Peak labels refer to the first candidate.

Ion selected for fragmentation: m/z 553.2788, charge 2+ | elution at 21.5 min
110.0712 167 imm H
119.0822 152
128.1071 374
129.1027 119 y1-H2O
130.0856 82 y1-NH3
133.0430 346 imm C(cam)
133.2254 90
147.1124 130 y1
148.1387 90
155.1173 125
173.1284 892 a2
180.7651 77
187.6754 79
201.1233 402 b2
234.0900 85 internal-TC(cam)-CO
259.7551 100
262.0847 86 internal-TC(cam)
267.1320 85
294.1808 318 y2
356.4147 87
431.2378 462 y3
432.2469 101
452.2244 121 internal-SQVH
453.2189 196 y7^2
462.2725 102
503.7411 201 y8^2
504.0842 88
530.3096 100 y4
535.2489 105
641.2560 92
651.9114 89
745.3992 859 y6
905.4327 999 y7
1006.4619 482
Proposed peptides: {"VTC(cam)SQVHFK": "almost certain, 99%"}
Chemical formula: C48H76N14O14S
Calculated mass: 1104.5386 Da
Bonds covered: 7 of 8
Protein's organism: Homo sapiens
Neutral mass: 1104.543 Da
Stretches of unproven order: S4-Q5

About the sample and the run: The sample was obtained from Homo sapiens. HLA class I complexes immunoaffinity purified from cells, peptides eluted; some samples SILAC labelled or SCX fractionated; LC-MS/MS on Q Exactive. Recorded for this sample: strain: SUP-B15; material: cells; extract: HLA class I bound peptides (immunoprecipitation); method: Q Exactive. The method of fragmentation was HCD.